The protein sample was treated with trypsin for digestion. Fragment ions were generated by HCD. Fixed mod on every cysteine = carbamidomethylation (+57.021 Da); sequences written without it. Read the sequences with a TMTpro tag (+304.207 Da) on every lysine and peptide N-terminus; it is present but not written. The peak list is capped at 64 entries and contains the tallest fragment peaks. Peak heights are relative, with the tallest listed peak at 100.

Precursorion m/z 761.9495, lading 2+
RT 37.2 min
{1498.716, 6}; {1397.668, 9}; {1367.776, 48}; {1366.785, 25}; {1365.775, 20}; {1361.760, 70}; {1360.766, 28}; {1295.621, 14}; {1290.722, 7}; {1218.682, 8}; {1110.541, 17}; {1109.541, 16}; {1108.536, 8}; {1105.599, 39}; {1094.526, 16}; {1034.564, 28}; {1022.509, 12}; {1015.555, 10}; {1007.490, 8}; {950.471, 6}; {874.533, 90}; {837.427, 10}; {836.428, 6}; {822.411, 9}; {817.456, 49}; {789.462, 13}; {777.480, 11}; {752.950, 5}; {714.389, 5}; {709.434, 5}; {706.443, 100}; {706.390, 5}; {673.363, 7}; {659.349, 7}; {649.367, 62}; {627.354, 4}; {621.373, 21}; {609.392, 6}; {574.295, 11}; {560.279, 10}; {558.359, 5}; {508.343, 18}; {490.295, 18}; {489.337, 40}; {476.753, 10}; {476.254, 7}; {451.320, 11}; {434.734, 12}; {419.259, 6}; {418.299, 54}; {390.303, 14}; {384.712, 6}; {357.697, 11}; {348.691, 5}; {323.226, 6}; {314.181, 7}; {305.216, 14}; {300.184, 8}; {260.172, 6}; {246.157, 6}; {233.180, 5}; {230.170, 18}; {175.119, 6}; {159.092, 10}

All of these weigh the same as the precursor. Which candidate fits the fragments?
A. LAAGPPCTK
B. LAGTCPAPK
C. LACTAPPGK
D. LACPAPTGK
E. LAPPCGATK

Best fit: D
Match counts for b and y ions: 5 for A, 5 for B, 9 for C, 13 for D and 5 for E.

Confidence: 99%
Matched peaks: intact tag 305.216, a1 390.303, b1 418.299, y1 451.320, b2 489.337, y2 508.343, y3 609.392, a3 621.373, b3 649.367, y4 706.443, parent-18^2 752.950, y5 777.480, a5 789.462, b5 817.456, y6 874.533, b7 1015.555, y7 1034.564, y8 1105.599